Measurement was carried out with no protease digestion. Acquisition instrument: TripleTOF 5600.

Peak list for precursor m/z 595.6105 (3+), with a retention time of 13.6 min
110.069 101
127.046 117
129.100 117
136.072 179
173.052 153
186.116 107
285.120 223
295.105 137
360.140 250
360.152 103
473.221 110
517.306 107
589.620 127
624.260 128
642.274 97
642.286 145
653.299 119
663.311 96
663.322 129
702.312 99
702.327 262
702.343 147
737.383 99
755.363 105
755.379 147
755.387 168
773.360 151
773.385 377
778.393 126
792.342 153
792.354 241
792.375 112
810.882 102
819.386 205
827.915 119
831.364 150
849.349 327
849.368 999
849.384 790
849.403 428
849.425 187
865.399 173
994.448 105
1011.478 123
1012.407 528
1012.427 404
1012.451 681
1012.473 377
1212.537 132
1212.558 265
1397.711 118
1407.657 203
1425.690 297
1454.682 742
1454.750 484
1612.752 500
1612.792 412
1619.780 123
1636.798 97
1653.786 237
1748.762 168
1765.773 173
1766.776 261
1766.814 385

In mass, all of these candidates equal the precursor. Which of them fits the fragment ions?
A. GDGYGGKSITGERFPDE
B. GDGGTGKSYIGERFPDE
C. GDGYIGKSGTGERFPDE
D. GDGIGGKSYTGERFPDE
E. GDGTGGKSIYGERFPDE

GDGTGGKSIYGERFPDE, option E. Count the b and y ions that match: 9 for A, 11 for B, 9 for C, 9 for D and 14 for E.

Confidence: almost certain
Peak annotations: {"173.052": "b2", "360.140": "y3", "360.152": "internal FPD", "589.620": "parent-H2O 3+", "642.286": "b8-H2O", "663.311": "y5", "755.363": "b9-H2O", "773.385": "b9", "778.393": "y14 2+", "792.354": "y6", "810.882": "b16-NH3 2+", "819.386": "b16 2+", "831.364": "y7-H2O", "849.368": "y7", "994.448": "y8-H2O", "1012.427": "y8", "1212.558": "y10", "1397.711": "y12", "1407.657": "b14-H2O", "1425.690": "b14", "1454.682": "y13", "1612.752": "y15", "1619.780": "b16-H2O"}